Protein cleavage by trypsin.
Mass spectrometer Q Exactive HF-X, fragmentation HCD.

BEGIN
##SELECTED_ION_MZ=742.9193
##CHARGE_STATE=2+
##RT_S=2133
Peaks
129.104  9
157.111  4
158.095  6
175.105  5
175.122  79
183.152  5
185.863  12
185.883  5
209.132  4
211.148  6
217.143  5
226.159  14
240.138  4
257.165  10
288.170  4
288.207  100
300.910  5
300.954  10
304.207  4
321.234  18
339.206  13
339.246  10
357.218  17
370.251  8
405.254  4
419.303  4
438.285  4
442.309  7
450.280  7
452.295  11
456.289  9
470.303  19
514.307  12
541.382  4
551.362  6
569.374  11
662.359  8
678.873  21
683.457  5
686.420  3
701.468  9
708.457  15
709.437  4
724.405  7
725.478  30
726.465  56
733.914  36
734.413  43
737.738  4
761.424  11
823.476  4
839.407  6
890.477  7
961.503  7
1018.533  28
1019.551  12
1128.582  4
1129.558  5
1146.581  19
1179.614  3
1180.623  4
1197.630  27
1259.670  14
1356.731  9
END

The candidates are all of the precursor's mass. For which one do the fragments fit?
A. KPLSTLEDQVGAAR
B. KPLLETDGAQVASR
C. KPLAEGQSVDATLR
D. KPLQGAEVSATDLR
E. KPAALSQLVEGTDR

Pick D, KPLQGAEVSATDLR.

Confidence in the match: 99%
Labelled peaks: 175.122 -> y1, 288.207 -> y2, 662.359 -> y6, 761.424 -> y7, 890.477 -> y8, 961.503 -> y9, 1018.533 -> y10, 1146.581 -> y11, 1259.670 -> y12, 1356.731 -> y13, 678.873 -> y13^2+, 226.159 -> b2, 339.246 -> b3, 724.405 -> b7, 823.476 -> b8, 1197.630 -> b12, 157.111 -> y1-H2O, 158.095 -> y1-NH3, 1128.582 -> y11-H2O, 1129.558 -> y11-NH3, 209.132 -> b2-NH3, 321.234 -> b3-H2O, 450.280 -> b4-NH3, 1179.614 -> b12-H2O, 1180.623 -> b12-NH3, 733.914 -> precursor-H2O^2+, 734.413 -> precursor-NH3^2+, 183.152 -> int. PL-CO, 211.148 -> int. PL, 339.206 -> int. PLQ